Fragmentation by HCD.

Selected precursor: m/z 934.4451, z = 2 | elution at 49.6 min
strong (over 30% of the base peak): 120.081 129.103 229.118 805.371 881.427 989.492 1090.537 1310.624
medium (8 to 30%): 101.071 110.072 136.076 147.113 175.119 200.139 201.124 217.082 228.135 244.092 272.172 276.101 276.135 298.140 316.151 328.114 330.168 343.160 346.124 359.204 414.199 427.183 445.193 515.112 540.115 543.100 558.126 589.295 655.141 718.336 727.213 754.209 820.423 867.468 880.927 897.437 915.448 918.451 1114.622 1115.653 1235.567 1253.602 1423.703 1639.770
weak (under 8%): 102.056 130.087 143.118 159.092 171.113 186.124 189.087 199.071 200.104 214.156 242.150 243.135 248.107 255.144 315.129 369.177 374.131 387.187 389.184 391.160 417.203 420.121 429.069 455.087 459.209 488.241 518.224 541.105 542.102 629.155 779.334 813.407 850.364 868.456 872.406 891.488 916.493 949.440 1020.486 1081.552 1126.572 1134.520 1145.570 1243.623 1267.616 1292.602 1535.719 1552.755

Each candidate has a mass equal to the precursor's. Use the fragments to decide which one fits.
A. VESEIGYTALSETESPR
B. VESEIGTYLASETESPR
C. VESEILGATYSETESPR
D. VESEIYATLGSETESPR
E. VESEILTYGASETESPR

A
Count the b and y ions that match: 18 for A, 16 for B, 14 for C, 14 for D and 14 for E.

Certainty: 90%
Fragment matches: Imm-E at 102.056, Imm-Y at 136.076, internal IG-28 at 143.118, internal IG at 171.113, y1 at 175.119, internal ES-28 at 189.087, internal ES-18 at 199.071, a2 at 201.124, internal ES at 217.082, b2 at 229.118, internal EI at 243.135, y2-17 at 255.144, y2 at 272.172, b3-18 at 298.140, b3 at 316.151, internal ESE-18 at 328.114, internal SEI at 330.168, internal ESE at 346.124, y3 at 359.204, internal SEIG at 387.187, b4-18 at 427.183, b4 at 445.193, internal ESEI at 459.209, y4 at 488.241, y5 at 589.295, y6 at 718.336, y7 at 805.371, y8 at 918.451, y9 at 989.492, y10 at 1090.537, y11 at 1253.602, y12-18 at 1292.602, y12 at 1310.624, y13 at 1423.703, y14-17 at 1535.719, y14 at 1552.755, y15 at 1639.770